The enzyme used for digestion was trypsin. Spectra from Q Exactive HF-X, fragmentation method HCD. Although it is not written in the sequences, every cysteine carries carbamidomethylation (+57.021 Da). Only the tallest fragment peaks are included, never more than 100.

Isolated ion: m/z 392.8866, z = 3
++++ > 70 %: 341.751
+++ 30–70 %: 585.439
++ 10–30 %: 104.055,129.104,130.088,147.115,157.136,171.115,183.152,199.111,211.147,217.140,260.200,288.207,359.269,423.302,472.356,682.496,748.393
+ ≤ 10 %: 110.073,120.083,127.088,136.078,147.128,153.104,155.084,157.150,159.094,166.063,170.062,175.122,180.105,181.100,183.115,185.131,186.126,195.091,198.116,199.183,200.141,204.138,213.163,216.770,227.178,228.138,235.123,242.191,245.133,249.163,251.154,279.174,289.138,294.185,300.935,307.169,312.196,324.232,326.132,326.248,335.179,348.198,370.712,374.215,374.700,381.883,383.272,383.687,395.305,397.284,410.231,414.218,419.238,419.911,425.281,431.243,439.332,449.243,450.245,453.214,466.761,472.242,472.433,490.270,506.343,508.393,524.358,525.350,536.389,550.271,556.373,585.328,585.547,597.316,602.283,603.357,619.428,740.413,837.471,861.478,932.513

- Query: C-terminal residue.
  Lysine, written K.

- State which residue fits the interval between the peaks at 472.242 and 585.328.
  The spacing comes out at 113.086. That corresponds to leucine or isoleucine (L/I), residue mass 113.084.

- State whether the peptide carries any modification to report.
  No, none.

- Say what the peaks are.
  147.115  y1
335.179  y3
472.242  y4
585.328  y5
748.393  y6
374.700  y6++
861.478  y7
431.243  y7++
932.513  y8
466.761  y8++
245.133  b2
450.245  b8++
129.104  y1-H2O
130.088  y1-NH3
217.140  a2
326.132  internal HGM
348.198  internal AIY
414.218  internal YLH
104.055  immonium M
110.073  immonium H
136.078  immonium Y

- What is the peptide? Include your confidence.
  * MLAIYLHGMK (high, 99%)
Another precursor seems to contribute: TPLIVLK (2+, m/z 392.28): b2 199.111, y2 260.200, b3 312.196, y3 359.269, b4 425.281, y4 472.356, y5 585.439, y6 682.496